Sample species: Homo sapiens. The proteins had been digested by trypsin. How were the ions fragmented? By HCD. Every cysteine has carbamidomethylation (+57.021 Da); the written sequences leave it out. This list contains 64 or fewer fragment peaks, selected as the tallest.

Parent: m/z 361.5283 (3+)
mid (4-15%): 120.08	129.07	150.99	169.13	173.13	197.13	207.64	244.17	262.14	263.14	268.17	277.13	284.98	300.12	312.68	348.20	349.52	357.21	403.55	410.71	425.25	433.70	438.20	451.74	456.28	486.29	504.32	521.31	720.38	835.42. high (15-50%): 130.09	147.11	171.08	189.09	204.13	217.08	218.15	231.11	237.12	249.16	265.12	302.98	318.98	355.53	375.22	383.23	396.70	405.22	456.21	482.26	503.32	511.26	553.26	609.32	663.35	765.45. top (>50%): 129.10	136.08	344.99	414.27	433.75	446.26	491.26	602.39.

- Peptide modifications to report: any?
  Negative.

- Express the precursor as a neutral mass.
  Applying (m/z − 1.00728) × 3 yields 1081.563 Da.

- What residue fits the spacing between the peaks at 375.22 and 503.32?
  Here the gap is 128.10, a match for lysine (K) with its residue mass of 128.09.

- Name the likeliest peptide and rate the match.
  TDTYVKLDK (99%)

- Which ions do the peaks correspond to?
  [(147.11, "y1"), (262.14, "y2"), (375.22, "y3"), (503.32, "y4"), (602.39, "y5"), (765.45, "y6"), (383.23, "y6 2+"), (433.75, "y7 2+"), (491.26, "y8 2+"), (217.08, "b2"), (129.10, "y1-H2O"), (130.09, "y1-NH3"), (357.21, "y3-H2O"), (486.29, "y4-NH3"), (482.26, "y8-H2O 2+"), (300.12, "b3-H2O"), (189.09, "a2"), (355.53, "precursor-H2O 3+"), (237.12, "int. TY-CO"), (263.14, "int. YV"), (265.12, "int. TY"), (504.32, "int. YVKL"), (136.08, "Imm-Y")]

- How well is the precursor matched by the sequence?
  Calc. m/z 361.5291, error -2.3 ppm.

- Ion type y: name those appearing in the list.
  y1, y2, y3, y4, y5, y6, y7 and y8.

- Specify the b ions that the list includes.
  b2.